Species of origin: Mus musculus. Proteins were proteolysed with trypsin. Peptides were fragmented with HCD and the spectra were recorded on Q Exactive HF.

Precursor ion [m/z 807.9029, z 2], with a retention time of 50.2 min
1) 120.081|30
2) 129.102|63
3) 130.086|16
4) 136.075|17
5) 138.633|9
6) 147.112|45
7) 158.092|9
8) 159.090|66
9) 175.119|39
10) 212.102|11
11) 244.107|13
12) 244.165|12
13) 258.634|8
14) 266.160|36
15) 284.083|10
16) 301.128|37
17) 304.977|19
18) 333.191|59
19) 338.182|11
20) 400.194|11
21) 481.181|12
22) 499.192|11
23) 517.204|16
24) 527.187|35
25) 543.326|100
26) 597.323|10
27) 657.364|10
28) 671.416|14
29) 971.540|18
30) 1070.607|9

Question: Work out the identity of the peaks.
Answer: y_1-H2O (129.102), y_1-NH3 (130.086), Imm-Y (136.075), y_1 (147.112), Imm-W (159.090), int(GW) (244.107), int(HK) (266.160), b_3-H2O (284.083), int(YH) (301.128), y_2 (333.191), int(VYH) (400.194), b_5-H2O (527.187), y_4 (543.326), y_10++ (657.364), y_5 (671.416), y_7 (971.540), y_8 (1070.607)

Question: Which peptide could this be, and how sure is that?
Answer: EGDGWVYHKPLWK
Assignment confidence: very high, 99%

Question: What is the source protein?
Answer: Oxysterol-binding protein-related protein 11 (Osbpl11, Q8CI95), residues 731 to 743.

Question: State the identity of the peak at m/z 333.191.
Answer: The signal at m/z 333.191 is annotated y_2: the last 2 residues (WK), charge 1+.

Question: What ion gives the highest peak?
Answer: The annotation at m/z 543.326 is y_4, which stands for the last 4 residues (PLWK), charge 1+.

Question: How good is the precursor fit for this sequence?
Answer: m/z (calc) = 807.9068; error = -4.8 ppm.